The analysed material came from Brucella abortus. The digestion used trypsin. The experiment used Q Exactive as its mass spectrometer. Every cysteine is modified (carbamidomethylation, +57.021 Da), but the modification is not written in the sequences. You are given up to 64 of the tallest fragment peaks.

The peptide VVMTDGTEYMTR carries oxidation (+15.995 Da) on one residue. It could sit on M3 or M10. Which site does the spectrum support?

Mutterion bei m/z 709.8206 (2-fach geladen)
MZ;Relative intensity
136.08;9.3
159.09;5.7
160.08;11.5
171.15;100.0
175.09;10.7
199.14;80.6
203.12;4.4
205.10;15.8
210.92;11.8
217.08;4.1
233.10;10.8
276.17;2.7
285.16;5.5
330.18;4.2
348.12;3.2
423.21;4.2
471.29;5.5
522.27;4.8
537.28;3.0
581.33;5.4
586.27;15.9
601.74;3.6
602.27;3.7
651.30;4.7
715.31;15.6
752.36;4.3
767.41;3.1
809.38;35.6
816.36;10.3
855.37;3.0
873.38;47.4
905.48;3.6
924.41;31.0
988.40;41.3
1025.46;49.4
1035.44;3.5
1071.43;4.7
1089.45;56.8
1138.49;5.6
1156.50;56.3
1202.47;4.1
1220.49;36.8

On the basis of y(7) at 873.38, y(8) at 988.40 and y(9) at 1089.45, the site that fits is M10, not M3. The site turns out to be M10: VVMTDGTEYM[Oxidation]TR.

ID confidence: 0.99
Peak assignments: {"Imm-Y": 136.08, "a(2)": 171.15, "b(2)": 199.14, "int. MT-CO": 205.10, "int. TD": 217.08, "int. MT": 233.10, "y(2)": 276.17, "b(3)": 330.18, "int. MTD": 348.12, "y(3)": 423.21, "y(4)": 586.27, "y(10)-H2O++": 601.74, "y(5)": 715.31, "y(6)-CH4SO": 752.36, "y(7)-CH4SO": 809.38, "y(6)": 816.36, "y(7)-H2O": 855.37, "y(7)": 873.38, "y(8)-CH4SO": 924.41, "y(8)": 988.40, "y(9)-CH4SO": 1025.46, "y(9)": 1089.45, "y(10)-CH4SO": 1156.50, "y(10)-H2O": 1202.47, "y(10)": 1220.49}